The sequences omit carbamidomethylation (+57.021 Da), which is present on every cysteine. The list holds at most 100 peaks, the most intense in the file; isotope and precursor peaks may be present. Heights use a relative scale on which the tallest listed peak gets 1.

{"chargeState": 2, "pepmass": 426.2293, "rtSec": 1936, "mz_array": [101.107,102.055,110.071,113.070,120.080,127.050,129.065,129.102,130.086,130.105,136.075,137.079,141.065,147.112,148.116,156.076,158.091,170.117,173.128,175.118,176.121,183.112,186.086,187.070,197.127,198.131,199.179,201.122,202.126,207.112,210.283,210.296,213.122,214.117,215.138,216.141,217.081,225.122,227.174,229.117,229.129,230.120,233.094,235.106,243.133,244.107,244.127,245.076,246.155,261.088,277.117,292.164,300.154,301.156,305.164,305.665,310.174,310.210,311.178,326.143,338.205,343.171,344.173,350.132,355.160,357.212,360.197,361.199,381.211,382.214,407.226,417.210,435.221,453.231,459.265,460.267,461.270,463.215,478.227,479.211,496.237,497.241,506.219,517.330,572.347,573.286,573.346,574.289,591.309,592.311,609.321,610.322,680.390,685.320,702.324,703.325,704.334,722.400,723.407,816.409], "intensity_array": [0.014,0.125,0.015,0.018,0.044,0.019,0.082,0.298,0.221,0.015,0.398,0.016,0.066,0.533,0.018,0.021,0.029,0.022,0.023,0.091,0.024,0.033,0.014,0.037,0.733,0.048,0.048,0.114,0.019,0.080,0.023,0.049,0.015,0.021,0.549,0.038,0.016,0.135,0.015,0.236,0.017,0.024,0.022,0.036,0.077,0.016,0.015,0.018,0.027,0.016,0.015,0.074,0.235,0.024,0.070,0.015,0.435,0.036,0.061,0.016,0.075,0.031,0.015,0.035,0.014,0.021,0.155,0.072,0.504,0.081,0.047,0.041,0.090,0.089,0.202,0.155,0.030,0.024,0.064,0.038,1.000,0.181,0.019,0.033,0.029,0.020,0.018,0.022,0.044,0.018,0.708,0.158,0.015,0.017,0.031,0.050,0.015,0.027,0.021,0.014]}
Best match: ELLDAYK (confidence 99%)
Modified residues: none; Molecular formula: C39H62N8O13; Protein match: Major antigen-like (LOC116302485, A0A6P8ILG1); Residues: 2198-2204
Fragment annotation:
101.107: immonium K
102.055: a1
129.102: y1-H2O
130.086: y1-NH3
130.105: y1-H2O+i
136.075: immonium Y
137.079: immonium Y+i
147.112: y1
148.116: y1+i
187.070: internal DA
199.179: internal LL-CO
201.122: internal LD-CO
202.126: internal LD-CO+i
207.112: internal AY-CO
215.138: a2
216.141: a2+i
225.122: b2-H2O
227.174: internal LL
229.117: internal LD
230.120: internal LD+i
235.106: internal AY
243.133: b2
292.164: y2-H2O
300.154: internal LDA
301.156: internal LDA+i
305.164: y5(2+)
305.665: y5(2+)+i
310.174: y2
311.178: y2+i
338.205: b3-H2O
350.132: internal DAY
381.211: y3
382.214: y3+i
453.231: b4-H2O
463.215: internal LDAY
478.227: y4-H2O
479.211: y4-NH3
496.237: y4
497.241: y4+i
591.309: y5-H2O
592.311: y5-H2O+i
609.321: y5
610.322: y5+i
722.400: y6
723.407: y6+i

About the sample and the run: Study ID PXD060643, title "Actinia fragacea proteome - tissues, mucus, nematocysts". Sample source (organism): Actinia fragacea. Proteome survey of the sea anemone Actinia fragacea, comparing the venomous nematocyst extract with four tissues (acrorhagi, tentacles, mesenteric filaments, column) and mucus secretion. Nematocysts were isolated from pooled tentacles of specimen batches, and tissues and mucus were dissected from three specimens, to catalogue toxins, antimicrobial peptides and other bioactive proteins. Conditions of this sample: extract: SDT buffer protein extract, trypsin digest. The digesting enzyme was trypsin. Acquired on Q Exactive HF.